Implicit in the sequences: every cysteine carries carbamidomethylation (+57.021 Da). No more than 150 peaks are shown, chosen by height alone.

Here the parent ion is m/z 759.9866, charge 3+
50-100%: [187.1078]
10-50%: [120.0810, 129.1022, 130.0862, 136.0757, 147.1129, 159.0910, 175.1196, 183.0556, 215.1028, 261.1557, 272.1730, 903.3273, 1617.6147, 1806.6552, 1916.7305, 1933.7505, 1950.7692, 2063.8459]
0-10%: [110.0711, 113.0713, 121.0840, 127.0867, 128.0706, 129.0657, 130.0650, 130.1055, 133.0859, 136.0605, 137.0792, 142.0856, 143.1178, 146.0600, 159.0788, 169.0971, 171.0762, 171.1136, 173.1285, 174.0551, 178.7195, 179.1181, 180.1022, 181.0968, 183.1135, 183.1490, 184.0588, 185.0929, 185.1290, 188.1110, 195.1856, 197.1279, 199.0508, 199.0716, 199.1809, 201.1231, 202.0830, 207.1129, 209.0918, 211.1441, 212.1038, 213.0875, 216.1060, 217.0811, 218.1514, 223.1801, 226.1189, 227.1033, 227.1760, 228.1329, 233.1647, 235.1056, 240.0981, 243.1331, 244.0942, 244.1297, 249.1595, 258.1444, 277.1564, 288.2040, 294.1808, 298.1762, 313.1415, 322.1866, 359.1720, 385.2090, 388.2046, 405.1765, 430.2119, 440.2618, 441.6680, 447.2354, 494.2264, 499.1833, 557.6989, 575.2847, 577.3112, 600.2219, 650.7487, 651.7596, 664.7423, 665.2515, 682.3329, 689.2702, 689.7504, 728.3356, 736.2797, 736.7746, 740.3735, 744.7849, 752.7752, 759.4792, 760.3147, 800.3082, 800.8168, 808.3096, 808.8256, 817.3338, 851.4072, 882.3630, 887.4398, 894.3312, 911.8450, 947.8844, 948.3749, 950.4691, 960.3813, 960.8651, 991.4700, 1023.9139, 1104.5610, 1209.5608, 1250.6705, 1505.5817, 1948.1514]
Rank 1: DVLGMEQGEMAEVFEQWNK with a calcium ion in place of two protons (+37.947 Da); the site is not settled - probable, 90%
Annotated peaks: y1 +K (147.11) | y2 +N (261.16) | y3 +W (447.24) | y6 +FEQ (851.41) | y7 +V (950.47) | y13^2 (817.33) | y16 +GME (1950.77) | y17 +L (2063.85) | b2 +DV (215.10) | b4 +LG (385.21) | y1-18 (129.10) | y1-17 (130.09) | y2-17 (244.13) | y3-17 (430.21) | y12-17^2 (744.78) | y13-17^2 (808.83) | y16-17 (1933.75) | y17-17^2 (1023.91) | a2 (187.11) | internal-LG-28 (143.12) | internal-LG (171.11) | internal-FEQ (405.18) | F immonium (120.08) | W immonium (159.09) | F immonium M+1 (121.08) | y1-18 M+1 (130.11) | a2 M+1 (188.11) | b2 M+1 (216.11)

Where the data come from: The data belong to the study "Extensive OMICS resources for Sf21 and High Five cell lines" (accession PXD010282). Organisms in this study: Spodoptera frugiperda and Trichoplusia ni. Experimental condition: strain: Sf21; material: cells; extract: tryptic peptides, high pH reversed-phase prefractionated; method: MaxQuant Andromeda peak list, HCD FTMS. Proteolytic enzyme: trypsin. Fragment peaks have been charge-reduced to 1+ wherever their charge could be determined.